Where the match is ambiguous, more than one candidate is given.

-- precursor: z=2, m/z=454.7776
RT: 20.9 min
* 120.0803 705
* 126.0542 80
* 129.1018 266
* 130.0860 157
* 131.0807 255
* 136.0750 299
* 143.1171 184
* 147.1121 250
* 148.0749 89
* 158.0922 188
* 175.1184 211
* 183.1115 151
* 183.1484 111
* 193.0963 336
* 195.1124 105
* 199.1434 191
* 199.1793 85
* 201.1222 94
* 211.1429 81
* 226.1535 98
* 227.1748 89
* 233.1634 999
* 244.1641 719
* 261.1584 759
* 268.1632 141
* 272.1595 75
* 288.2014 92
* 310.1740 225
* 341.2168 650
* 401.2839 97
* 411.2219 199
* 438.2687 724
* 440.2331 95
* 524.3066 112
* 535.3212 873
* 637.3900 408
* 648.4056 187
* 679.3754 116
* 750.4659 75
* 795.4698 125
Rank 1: [Carbamidomethyl]-TILLTYK, good
Molecular formula: C43H73N9O12; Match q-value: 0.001; Neutral mass: 907.541 Da; Residues the ladder does not order: none
Annotation: y1-H2O = 129.1018, y1-NH3 = 130.0860, a1 = 131.0807, Y immonium = 136.0750, y1 = 147.1121, a2 = 244.1641, b2 = 272.1595, y2 = 310.1740, y3 = 411.2219, y4 = 524.3066, y5 = 637.3900, y6 = 750.4659

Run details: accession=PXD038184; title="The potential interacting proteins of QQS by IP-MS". The biological material was derived from Arabidopsis thaliana. Experimental condition: material: anthers; time: flower stage 12-15; extract: immunoprecipitate. Enzyme used for proteolysis: trypsin. Data were collected with HCD fragmentation on LTQ.